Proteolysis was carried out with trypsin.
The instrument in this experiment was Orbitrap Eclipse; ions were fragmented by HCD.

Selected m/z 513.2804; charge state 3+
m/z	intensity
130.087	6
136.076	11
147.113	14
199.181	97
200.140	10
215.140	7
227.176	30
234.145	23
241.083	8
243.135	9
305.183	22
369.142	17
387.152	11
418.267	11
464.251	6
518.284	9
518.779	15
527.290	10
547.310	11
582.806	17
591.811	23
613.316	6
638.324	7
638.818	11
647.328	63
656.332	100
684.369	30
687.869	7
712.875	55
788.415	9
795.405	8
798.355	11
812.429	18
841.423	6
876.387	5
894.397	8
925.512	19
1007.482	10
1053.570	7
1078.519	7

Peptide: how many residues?
Length: 13 residues.

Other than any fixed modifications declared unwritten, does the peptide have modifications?
None to report.

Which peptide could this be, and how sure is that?
LLEEQLQHEIASK (0.99)

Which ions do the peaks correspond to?
147.11: y1, 234.15: y2, 305.18: y3, 418.27: y4, 547.31: y5, 684.37: y6, 812.43: y7, 925.51: y8, 1053.57: y9, 527.29: y9 2+, 591.81: y10 2+, 656.33: y11 2+, 712.88: y12 2+, 227.18: b2, 613.32: b5, 130.09: y1-NH3, 795.41: y7-NH3, 518.28: y9-H2O 2+, 518.78: y9-NH3 2+, 582.81: y10-H2O 2+, 647.33: y11-H2O 2+, 199.18: a2, 215.14: int LE-CO, 243.14: int LE, 369.14: int EEQ-H2O, 387.15: int EEQ